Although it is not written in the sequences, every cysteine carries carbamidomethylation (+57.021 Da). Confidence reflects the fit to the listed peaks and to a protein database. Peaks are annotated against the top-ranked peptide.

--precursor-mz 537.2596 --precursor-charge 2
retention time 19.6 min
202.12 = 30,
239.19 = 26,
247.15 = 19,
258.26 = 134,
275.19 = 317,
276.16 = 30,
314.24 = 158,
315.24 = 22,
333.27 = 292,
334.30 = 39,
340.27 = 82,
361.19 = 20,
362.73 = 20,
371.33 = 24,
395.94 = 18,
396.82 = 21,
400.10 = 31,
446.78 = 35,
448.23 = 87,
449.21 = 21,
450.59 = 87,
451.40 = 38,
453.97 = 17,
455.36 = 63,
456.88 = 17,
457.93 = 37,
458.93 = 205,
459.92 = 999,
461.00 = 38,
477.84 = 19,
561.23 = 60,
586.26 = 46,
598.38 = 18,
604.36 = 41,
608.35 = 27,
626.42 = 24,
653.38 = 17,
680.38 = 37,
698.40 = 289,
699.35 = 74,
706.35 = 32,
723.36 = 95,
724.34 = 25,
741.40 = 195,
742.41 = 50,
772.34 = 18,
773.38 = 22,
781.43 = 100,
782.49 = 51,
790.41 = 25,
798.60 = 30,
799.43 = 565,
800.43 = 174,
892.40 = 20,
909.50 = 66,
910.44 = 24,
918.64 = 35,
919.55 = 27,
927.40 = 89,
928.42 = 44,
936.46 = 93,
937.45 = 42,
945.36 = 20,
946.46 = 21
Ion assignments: 459.92 is y8-H2O^2+, 799.43 is y7, 275.19 is b2, 333.27 is y3, 698.40 is y6, 741.40 is b6, 800.43 is y7 iso1, 258.26 is y2-H2O, 781.43 is y7-H2O, 723.36 is b6-H2O, 936.46 is y8, 927.40 is b8, 448.23 is y4, 699.35 is y6 iso1, 909.50 is b8-H2O, 561.23 is y5, 742.41 is b6 iso1, 928.42 is b8 iso1, 937.45 is y8 iso1, 680.38 is y6-H2O, 276.16 is y2, 608.35 is b5-H2O, 724.34 is b6-H2O iso1, 626.42 is b5, 910.44 is b8-H2O iso1, 449.21 is y4 iso1, 247.15 is a2
Top hit: HHTHIDGEK
Probability: 0.99
Competing matches: -
Mods: none
Share of listed intensity explained: 73%
Cleavages seen: 8 of 8
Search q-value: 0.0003
Neutral mass: 1072.505 Da

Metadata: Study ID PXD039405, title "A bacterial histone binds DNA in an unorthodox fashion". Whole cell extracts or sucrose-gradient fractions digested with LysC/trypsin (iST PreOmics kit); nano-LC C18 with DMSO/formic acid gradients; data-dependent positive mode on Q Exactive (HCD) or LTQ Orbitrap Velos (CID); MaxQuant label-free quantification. Recorded for this sample: organism: Bdellovibrio bacteriovorus; material: cells; extract: sucrose gradient top fraction (soluble cytosolic proteins); method: LTQ Orbitrap Velos, CID, 120 min stepped gradient. Protease: trypsin. MS2 fragmentation method: CID. Fragment masses are of low resolution, good to about 0.5 m/z.